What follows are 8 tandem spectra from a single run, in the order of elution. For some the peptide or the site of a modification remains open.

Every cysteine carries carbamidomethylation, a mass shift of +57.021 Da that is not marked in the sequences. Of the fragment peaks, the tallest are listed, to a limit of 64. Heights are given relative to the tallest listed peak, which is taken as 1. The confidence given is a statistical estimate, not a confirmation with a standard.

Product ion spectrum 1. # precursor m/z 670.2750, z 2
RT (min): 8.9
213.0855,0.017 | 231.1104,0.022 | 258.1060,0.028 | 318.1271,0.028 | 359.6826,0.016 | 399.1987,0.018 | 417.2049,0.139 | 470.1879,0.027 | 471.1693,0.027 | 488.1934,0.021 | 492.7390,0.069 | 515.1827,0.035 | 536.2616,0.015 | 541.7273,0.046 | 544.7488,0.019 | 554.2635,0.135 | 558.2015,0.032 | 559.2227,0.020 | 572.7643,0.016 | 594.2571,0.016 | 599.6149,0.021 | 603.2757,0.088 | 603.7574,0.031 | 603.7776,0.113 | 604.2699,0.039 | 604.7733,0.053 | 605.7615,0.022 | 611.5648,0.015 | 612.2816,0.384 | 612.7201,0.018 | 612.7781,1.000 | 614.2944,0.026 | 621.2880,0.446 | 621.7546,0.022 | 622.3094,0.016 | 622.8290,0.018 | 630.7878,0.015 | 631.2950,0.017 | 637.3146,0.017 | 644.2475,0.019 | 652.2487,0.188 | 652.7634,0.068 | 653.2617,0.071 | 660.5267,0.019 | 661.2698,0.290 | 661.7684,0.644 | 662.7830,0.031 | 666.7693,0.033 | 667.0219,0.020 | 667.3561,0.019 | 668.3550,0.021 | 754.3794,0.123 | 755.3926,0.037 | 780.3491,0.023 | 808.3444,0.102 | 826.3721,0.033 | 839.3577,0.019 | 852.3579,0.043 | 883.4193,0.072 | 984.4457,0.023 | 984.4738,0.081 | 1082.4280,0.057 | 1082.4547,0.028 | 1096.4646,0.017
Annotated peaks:
515.1827	y(5)
652.2487	y(6)
852.3579	y(8)
1082.4547	y(10)
541.7273	y(10)^2
258.1060	b(2)
488.1934	b(4)
417.2049	y(5)-H3PO4
554.2635	y(6)-H3PO4
667.3561	y(7)-H3PO4
754.3794	y(8)-H3PO4
883.4193	y(9)-H3PO4
984.4738	y(10)-H3PO4
492.7390	y(10)-H3PO4^2
470.1879	b(4)-H2O
471.1693	b(4)-NH3
558.2015	b(5)-NH3
808.3444	b(7)-NH3
621.2880	parent-H3PO4^2
661.2698	parent-H2O^2
661.7684	parent-NH3^2
318.1271	internal-TES
Likeliest peptide: QETESLHGSS(+79.97)GK
P(correct): 55%
Other candidates: QETESLHGS(+79.97)SGK [45%]
Same sequence; the site is what is uncertain.

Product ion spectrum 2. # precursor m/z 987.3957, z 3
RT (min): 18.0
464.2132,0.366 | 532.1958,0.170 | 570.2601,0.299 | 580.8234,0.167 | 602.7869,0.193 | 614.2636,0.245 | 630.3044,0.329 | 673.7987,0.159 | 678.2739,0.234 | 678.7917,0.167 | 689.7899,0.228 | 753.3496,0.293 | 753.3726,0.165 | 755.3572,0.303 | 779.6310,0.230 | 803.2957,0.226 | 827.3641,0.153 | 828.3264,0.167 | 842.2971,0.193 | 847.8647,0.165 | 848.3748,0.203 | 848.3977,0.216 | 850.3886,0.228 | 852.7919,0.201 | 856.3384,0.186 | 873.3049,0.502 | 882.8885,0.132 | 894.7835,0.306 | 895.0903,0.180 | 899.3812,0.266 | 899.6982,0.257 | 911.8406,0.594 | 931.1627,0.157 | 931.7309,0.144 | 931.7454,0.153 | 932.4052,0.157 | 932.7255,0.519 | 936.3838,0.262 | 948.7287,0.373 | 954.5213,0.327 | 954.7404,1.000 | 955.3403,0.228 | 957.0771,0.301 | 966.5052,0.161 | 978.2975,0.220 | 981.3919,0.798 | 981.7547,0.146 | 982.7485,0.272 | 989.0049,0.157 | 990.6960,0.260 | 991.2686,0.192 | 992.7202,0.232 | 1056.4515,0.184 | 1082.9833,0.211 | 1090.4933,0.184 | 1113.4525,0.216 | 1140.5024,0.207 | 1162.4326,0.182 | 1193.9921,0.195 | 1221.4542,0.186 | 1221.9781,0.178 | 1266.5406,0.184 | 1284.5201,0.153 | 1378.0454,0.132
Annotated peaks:
753.3726	y(7)
464.2132	y(9)^2
570.2601	y(11)^2
931.7309	y(27)^3
1162.4326	b(10)
803.2957	b(15)^2
1221.4542	b(23)^2
689.7899	b(14)-H3PO4^2
954.7404	parent-H3PO4^3
981.3919	parent-H2O^3
Likeliest peptide: S(+79.97)PEGPREEEAAGGEEESPDSSPHGEASR
P(correct): 90%

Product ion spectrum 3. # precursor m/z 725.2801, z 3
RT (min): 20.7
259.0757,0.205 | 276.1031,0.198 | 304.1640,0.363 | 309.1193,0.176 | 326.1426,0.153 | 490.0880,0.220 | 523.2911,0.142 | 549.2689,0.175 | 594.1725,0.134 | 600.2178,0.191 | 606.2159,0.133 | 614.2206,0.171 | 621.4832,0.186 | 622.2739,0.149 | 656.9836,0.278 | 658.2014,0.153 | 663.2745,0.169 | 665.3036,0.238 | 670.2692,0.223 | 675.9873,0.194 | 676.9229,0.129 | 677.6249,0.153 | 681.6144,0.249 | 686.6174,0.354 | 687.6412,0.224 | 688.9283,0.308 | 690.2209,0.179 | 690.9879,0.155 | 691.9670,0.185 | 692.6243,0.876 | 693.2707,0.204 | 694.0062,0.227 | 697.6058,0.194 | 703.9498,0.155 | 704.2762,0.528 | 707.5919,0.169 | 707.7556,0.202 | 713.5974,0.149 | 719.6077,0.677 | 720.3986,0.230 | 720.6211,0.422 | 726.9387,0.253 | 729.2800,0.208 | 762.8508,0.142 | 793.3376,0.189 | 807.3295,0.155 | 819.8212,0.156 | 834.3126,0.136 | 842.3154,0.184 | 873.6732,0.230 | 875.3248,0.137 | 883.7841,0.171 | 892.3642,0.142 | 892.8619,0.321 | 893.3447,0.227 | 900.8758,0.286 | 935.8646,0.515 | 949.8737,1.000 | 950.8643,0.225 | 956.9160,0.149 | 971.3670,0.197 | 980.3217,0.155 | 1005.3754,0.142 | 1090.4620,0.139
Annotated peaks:
304.1640	y(2)
842.3154	y(13)^2
892.8619	y(14)^2
949.8737	y(15)^2
276.1031	b(2)
606.2159	b(5)
549.2689	y(9)-H3PO4^2
793.3376	y(13)-H3PO4^2
900.8758	y(15)-H3PO4^2
1005.3754	y(16)-NH3^2
259.0757	b(2)-NH3
692.6243	parent-H3PO4^3
703.9498	parent-CH4SO^3
719.6077	parent-NH3^3
Likeliest peptide: M(+15.99)QNTDDEERPQLS(+79.97)DDER
P(correct): 90%

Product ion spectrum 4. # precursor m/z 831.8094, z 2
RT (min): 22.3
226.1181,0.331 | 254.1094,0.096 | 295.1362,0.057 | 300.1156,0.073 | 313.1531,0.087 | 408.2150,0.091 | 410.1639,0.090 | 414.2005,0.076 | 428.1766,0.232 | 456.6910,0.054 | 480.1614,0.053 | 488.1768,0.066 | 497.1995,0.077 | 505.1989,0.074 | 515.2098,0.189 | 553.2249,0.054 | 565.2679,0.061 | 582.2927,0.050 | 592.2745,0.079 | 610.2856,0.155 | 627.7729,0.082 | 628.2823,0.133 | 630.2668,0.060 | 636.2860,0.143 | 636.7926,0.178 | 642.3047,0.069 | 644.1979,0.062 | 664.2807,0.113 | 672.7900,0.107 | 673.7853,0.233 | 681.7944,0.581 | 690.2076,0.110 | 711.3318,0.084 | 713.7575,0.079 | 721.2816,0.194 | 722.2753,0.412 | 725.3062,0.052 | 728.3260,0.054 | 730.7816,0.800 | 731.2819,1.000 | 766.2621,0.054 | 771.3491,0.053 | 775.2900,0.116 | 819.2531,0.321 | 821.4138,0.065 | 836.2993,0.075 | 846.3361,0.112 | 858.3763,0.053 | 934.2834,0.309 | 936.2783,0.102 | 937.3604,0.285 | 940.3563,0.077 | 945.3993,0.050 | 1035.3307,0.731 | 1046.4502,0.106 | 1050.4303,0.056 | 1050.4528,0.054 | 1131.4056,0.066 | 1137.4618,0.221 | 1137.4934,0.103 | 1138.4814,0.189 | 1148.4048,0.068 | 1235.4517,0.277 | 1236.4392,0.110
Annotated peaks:
690.2076	y(5)
819.2531	y(6)
934.2834	y(7)
1035.3307	y(8)
1148.4048	y(9)
1235.4517	y(10)
730.7816	y(12)^2
300.1156	b(3)
428.1766	b(4)
515.2098	b(5)
628.2823	b(6)
505.1989	y(4)-H3PO4
721.2816	y(6)-H3PO4
836.2993	y(7)-H3PO4
937.3604	y(8)-H3PO4
1050.4303	y(9)-H3PO4
1131.4056	y(9)-NH3
1137.4618	y(10)-H3PO4
681.7944	y(12)-H3PO4^2
722.2753	y(12)-NH3^2
725.3062	y(13)-H3PO4^2
410.1639	b(4)-H2O
497.1995	b(5)-H2O
610.2856	b(6)-H2O
711.3318	b(7)-H2O
226.1181	internal-PQ
642.3047	internal-PQSLTD
731.2819	y(12)^2 isotope
Likeliest peptide: DSPQSLTDESCS(+79.97)EK
P(correct): 70%
Other candidates: DSPQSLTDES(+79.97)CSEK [25%]
Same sequence; the site is what is uncertain.

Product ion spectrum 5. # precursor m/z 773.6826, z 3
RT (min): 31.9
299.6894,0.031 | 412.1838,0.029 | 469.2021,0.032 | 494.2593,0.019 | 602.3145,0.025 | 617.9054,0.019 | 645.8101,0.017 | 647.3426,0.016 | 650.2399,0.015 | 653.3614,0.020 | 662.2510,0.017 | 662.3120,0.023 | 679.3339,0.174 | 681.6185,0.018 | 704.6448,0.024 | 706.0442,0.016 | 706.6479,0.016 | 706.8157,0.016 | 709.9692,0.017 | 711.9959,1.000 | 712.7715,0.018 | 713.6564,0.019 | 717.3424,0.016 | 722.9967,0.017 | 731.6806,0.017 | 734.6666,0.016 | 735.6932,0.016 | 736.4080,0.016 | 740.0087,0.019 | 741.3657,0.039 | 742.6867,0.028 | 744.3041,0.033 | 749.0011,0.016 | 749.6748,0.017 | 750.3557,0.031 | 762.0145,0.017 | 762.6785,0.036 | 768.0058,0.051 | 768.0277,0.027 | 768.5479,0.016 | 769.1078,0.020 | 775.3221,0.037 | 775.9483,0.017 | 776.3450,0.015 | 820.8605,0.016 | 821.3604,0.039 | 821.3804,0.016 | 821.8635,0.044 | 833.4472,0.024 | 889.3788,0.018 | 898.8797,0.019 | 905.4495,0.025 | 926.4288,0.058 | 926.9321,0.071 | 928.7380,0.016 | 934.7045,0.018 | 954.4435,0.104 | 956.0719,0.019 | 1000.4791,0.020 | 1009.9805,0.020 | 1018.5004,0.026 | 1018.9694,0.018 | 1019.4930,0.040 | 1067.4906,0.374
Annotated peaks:
299.6894	y(5)^2
820.8605	y(14)^2
954.4435	y(17)^2
1018.9694	y(18)^2
1067.4906	y(19)^2
711.9959	y(19)^3
412.1838	b(4)
469.2021	b(5)
679.3339	b(7)
905.4495	y(17)-H3PO4^2
1009.9805	y(18)-H2O^2
1018.5004	y(19)-H3PO4^2
662.3120	b(7)-NH3
1019.4930	b(11)-H3PO4
768.0277	parent-NH3^3
494.2593	internal-PEGPL
Likeliest peptide: GQPEGPLPSSS(+79.97)PRS(+79.97)PSGLRPR
P(correct): 30%
Other candidates: GQPEGPLPSSSPRS(+79.97)PS(+79.97)GLRPR [15%]; GQPEGPLPS(+79.97)SSPRS(+79.97)PSGLRPR [10%]; GQPEGPLPSSS(+79.97)PRSPS(+79.97)GLRPR [10%]
Same sequence; the site is what is uncertain.

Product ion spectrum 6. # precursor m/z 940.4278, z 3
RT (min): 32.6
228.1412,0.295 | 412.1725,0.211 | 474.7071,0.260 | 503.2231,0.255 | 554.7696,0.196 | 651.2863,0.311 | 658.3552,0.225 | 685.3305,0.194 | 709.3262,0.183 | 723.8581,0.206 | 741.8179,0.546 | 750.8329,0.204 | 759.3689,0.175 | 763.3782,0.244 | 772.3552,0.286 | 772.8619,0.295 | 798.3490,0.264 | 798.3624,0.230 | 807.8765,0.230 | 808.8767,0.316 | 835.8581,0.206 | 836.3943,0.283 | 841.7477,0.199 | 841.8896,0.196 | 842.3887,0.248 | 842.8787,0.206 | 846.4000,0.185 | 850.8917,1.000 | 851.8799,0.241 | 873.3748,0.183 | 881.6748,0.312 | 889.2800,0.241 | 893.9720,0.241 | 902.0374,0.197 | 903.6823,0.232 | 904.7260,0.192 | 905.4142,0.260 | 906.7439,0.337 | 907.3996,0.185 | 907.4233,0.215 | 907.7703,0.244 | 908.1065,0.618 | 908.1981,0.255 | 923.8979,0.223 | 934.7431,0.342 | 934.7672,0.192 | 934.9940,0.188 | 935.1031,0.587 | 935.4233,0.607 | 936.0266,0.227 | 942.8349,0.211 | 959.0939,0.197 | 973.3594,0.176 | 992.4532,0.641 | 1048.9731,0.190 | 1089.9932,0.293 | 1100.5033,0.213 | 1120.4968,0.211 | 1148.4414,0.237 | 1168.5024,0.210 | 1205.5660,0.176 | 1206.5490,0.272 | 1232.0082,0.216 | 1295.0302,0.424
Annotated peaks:
836.3943	y(8)
1206.5490	y(12)
772.3552	y(15)^2
759.3689	b(6)
750.8329	b(13)^2
850.8917	b(15)^2
992.4532	b(18)^2
1048.9731	b(19)^2
503.2231	y(10)-NH3^2
741.8179	b(13)-H2O^2
798.3624	b(14)-H2O^2
841.8896	b(15)-H2O^2
842.3887	b(15)-NH3^2
907.7703	parent-H3PO4^3
934.7672	parent-NH3^3
772.8619	y(15)^2 isotope
908.1065	parent-H3PO4^3 isotope
935.1031	parent-NH3^3 isotope
Likeliest peptide: LWQGHHATESEHSLSPADLGSPAS(+79.97)PK
P(correct): 25%
Other candidates: LWQGHHATESEHSLSPADLGS(+79.97)PASPK [20%]; YDDTVKINSMGGDHPSFTSGTRNYR via the M+1 peak [15%]

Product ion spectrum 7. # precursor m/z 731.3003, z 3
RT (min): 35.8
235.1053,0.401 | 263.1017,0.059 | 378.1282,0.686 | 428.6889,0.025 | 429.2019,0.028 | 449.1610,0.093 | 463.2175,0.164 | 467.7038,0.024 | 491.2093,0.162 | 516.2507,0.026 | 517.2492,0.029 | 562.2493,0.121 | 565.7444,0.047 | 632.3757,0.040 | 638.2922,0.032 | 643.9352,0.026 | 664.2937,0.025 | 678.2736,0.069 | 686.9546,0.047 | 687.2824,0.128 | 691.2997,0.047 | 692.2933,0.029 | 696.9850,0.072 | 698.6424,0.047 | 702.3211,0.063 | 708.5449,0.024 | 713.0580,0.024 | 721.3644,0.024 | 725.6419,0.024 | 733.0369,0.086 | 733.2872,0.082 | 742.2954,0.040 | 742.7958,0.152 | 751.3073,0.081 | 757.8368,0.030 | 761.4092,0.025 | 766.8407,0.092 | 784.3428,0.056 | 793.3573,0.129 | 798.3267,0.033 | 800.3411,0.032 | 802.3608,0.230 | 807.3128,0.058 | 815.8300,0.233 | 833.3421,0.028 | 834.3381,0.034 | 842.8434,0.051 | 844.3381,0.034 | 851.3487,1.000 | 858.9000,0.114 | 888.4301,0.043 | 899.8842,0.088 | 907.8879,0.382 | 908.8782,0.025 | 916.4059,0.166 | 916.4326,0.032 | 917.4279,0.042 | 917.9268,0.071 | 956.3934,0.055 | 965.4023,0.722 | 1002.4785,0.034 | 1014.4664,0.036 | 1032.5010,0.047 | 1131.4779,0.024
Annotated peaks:
632.3757	y(5)
761.4092	y(6)
565.7444	y(9)^2
687.2824	y(11)^2
751.3073	y(12)^2
815.8300	y(13)^2
851.3487	y(14)^2
907.8879	y(15)^2
965.4023	y(16)^2
643.9352	y(16)^3
263.1017	b(2)
378.1282	b(3)
491.2093	b(4)
562.2493	b(5)
691.2997	b(6)
1032.5010	y(9)-H3PO4
638.2922	y(11)-H3PO4^2
678.2736	y(11)-H2O^2
702.3211	y(12)-H3PO4^2
742.2954	y(12)-H2O^2
742.7958	y(12)-NH3^2
766.8407	y(13)-H3PO4^2
807.3128	y(13)-NH3^2
802.3608	y(14)-H3PO4^2
842.8434	y(14)-NH3^2
858.9000	y(15)-H3PO4^2
916.4059	y(16)-H3PO4^2
956.3934	y(16)-H2O^2
235.1053	a(2)
463.2175	a(4)
698.6424	parent-H3PO4^3
Likeliest peptide: DFDIAEQNESS(+79.97)DEESLRK
P(correct): 50%
Other candidates: DFDIAEQNES(+79.97)SDEESLRK [45%]; DFDIAEQNESSDEES(+79.97)LRK [5%]
Same sequence; the site is what is uncertain.

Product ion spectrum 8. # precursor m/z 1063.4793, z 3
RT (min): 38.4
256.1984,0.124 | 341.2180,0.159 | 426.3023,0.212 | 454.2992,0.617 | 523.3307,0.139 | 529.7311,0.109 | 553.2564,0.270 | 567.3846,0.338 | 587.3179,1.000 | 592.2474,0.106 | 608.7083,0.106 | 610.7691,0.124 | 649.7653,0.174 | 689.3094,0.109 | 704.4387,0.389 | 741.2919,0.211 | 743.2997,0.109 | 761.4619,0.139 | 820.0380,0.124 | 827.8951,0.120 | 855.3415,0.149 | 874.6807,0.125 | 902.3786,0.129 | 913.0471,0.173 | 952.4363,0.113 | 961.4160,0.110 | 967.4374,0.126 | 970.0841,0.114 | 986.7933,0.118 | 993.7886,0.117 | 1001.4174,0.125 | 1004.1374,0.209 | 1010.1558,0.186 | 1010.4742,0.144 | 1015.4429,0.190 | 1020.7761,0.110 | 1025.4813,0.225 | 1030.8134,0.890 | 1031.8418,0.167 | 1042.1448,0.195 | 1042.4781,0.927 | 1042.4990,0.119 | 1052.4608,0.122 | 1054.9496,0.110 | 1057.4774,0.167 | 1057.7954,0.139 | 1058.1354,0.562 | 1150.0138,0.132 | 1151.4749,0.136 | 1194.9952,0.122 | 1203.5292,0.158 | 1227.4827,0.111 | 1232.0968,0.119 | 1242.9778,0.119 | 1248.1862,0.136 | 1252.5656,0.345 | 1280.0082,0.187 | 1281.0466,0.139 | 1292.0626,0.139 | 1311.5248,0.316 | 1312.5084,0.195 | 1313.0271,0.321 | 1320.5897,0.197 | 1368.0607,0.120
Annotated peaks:
587.3179	y(5)
741.2919	y(12)^2
855.3415	y(14)^2
1242.9778	y(21)^2
1311.5248	y(22)^2
1368.0607	y(23)^2
454.2992	b(5)
567.3846	b(6)
704.4387	b(7)
761.4619	b(8)
1001.4174	y(17)-H3PO4^2
1252.5656	b(23)-H3PO4^2
256.1984	a(3)
426.3023	a(5)
1030.8134	parent-H3PO4^3
1042.1448	parent-CH4SO^3
1057.4774	parent-H2O^3
1057.7954	parent-NH3^3
341.2180	internal-GLAV
Likeliest peptide: LGLAVIHGEAQCTELDM(+15.99)DDGRHS(+79.97)PPM(+15.99)VK
P(correct): 85%

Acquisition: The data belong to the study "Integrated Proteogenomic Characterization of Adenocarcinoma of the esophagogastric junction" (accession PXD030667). organism=Homo sapiens. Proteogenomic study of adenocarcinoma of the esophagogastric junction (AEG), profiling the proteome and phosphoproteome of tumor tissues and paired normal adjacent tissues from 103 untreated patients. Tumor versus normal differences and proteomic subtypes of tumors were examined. Enzyme used for proteolysis: trypsin. Note that the instrument was autoflex.